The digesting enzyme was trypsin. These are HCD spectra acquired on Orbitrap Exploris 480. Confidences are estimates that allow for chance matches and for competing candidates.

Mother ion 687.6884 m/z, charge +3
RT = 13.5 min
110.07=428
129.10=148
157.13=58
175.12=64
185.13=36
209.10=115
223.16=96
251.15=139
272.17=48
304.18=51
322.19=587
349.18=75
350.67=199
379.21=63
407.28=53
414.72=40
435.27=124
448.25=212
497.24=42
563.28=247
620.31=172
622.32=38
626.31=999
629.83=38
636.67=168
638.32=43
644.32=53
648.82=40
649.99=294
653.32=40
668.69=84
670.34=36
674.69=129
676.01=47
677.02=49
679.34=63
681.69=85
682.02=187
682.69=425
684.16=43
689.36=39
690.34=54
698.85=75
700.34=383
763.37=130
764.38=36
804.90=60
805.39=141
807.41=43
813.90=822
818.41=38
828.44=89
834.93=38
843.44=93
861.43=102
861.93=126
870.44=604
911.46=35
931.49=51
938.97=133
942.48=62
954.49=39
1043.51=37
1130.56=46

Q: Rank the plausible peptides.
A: IAHLTEH(ox)LSTNKHDVSSR
Confidence in the match: 90%

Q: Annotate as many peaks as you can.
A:
110.07,imm H
157.13,a2
175.12,y1
185.13,b2
209.10,internal AH
223.16,internal HL-28
251.15,internal HL
304.18,b3-18
322.19,b3
349.18,y3
350.67,y6^2
407.28,a4
414.72,y7^2
435.27,b4
448.25,y4
497.24,internal LTEH(ox)
563.28,y5
622.32,y11^2
626.31,y16^3
649.99,y17^3
681.69,precursor-18^3
682.02,precursor-17^3
690.34,y12-17^2
698.85,y12^2
700.34,y6
763.37,y13^2
804.90,y14-18^2
805.39,y14-17^2
807.41,b14^2
813.90,y14^2
828.44,y7
861.43,y15-18^2
861.93,y15-18^2+i
870.44,y15^2
938.97,y16^2
942.48,y8
1130.56,y10